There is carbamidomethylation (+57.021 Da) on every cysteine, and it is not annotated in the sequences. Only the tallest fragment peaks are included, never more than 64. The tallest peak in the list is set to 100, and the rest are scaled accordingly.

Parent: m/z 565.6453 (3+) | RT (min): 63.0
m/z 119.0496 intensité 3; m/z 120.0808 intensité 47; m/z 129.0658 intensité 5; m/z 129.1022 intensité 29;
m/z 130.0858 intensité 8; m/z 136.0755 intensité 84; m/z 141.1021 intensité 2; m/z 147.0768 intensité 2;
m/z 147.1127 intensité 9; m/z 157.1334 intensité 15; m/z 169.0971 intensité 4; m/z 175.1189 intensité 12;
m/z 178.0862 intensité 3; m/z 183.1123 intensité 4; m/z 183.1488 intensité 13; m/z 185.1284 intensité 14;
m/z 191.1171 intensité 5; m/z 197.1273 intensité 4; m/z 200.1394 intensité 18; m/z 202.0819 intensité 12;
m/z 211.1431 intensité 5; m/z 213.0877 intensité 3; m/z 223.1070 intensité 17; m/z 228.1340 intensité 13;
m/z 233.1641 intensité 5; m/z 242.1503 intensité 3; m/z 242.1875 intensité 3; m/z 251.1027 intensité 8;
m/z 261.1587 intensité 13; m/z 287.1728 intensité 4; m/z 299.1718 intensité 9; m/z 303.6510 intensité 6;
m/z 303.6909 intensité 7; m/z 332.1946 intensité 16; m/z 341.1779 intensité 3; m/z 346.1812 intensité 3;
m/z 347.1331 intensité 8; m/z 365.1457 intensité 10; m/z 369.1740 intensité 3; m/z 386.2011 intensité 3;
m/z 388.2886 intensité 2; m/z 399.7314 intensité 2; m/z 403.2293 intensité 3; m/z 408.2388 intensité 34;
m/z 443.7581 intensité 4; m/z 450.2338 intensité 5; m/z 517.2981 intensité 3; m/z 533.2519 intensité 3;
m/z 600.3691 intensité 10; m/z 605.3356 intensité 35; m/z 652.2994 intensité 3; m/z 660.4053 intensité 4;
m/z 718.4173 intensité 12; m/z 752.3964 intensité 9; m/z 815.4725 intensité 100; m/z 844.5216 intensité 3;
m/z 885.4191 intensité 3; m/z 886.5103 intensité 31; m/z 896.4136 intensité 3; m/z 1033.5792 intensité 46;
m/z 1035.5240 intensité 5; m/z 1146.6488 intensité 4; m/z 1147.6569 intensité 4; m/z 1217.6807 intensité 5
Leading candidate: YSNIAIFAPISNTKR
Est. probability: 99%
Modified residues: none; Elemental formula: C77H123N21O22; Explained intensity: 79%; Bonds covered: 8 of 14; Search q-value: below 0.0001; Protein: Type II toxin-antitoxin system PemK/MazF family toxin (IGS65_008495, A0AAX1K277); Measured neutral mass: 1693.914 Da
Fragment annotation: imm F 120.08; imm Y 136.08; internal AP-CO 141.10; internal IA-CO 157.13; internal AP 169.10; y1 175.12; internal PI-CO 183.15; internal IA 185.13; internal NI-CO 200.14; internal SN 202.08; internal PI 211.14; a2 223.11; internal NI 228.13; internal IF-CO 233.16; b2 251.10; internal IF 261.16; internal NIA 299.17; internal AIF 332.19; b3-H2O 347.13; b3 365.15; internal SNIA 386.20; y7-NH3²⁺ 399.73; y7²⁺ 408.24; y8²⁺ 443.76; y9²⁺ 517.30; y5 605.34; y6 718.42; b14-NH3²⁺ 752.40; y7 815.47; y8 886.51; y9 1033.58

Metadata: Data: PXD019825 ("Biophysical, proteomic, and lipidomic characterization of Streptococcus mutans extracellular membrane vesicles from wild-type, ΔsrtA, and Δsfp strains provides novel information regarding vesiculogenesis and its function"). The analysed material came from Streptococcus mutans serotype C. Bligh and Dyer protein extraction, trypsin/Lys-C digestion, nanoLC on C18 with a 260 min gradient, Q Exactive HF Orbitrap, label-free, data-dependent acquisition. Sample conditions: material: cytoplasmic membrane; medium: Terleckyj defined medium; genotype: wild type. Digestion of the proteins employed trypsin. What were the spectra measured on? Q Exactive HF.